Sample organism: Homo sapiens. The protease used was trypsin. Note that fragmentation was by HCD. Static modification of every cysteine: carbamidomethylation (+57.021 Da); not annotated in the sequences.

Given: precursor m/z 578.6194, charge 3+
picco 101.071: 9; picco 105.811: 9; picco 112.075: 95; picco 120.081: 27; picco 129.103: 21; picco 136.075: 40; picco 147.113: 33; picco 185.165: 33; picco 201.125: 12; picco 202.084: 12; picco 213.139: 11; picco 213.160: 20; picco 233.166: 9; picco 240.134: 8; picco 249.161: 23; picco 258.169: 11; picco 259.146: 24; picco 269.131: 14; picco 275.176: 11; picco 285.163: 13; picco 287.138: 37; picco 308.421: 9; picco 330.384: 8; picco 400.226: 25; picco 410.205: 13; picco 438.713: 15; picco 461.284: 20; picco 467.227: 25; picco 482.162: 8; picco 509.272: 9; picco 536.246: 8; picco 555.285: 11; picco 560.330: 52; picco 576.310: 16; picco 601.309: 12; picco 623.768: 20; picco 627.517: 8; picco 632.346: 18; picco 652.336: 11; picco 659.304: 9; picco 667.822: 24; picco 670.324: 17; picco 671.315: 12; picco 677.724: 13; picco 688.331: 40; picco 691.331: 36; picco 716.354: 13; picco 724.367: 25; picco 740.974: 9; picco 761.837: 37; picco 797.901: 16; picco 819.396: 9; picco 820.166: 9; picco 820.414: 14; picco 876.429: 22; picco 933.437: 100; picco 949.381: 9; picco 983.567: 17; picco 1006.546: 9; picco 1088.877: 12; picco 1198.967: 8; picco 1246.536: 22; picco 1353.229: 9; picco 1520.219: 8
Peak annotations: y1 +K at 147.113 | y4 +TRG at 461.284 | y5 +D at 576.310 | y6 +D at 691.331 | y7 +Q at 819.396 | y7^2 at 410.205 | y8 +G at 876.429 | y8^2 at 438.713 | y9 +G at 933.437 | y9^2 at 467.227 | y13^2 at 667.822 | y14^2 +L at 724.367 | y15^2 +F at 797.901 | b2 +(+42.01)-PF at 287.138 | b3 +L at 400.226 | b5 +SN at 601.309 | b6 +S at 688.331 | y1-18 at 129.103 | y13-17^2 at 659.304 | b2-18 at 269.131 | b6-18 at 670.324 | b6-17 at 671.315 | a1 at 112.075 | a2 at 259.146 | int. LS at 201.125 | int. SN at 202.084 | imm Q at 101.071 | imm F at 120.081
Proposed peptide: (+42.01)-PFLSNSLGGQDDTRGK (prob. 99%)
Elemental formula: C73H116N22O27 | Theoretical neutral mass: 1732.8380 Da | Intensity explained: 57%